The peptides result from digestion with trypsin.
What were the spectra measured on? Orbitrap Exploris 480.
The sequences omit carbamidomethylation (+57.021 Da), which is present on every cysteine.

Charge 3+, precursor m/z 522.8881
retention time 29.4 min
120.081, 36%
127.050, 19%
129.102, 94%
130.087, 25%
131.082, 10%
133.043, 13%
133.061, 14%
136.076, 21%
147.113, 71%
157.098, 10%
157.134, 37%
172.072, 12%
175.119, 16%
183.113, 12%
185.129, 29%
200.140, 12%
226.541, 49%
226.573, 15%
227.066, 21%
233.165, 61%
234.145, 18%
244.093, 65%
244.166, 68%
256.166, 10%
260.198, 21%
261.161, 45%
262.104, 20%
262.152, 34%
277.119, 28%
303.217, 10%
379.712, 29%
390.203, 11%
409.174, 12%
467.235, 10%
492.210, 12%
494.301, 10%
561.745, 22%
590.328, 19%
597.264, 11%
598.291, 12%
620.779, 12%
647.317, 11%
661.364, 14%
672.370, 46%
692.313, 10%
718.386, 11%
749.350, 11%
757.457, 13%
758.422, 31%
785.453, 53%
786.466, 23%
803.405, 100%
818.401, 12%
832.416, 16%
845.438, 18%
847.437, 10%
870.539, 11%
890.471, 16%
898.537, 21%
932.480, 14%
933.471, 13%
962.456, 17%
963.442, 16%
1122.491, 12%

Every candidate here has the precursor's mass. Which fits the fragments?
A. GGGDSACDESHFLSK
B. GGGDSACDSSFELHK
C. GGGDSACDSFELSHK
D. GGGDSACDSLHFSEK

Final answer: A, GGGDSACDESHFLSK. b and y ions with a match: 10 for A, 7 for B, 7 for C and 8 for D.

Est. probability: 99%
Fragment ions:
y1+	147.113
y2+	234.145
y4+	494.301
y6+	718.386
y7+	847.437
y8+	962.456
y9+	1122.491
y9++	561.745
y10++	597.264
b3+	172.072
y1-H2O+	129.102
y1-NH3+	130.087
imm F	120.081
imm C(cam)	133.043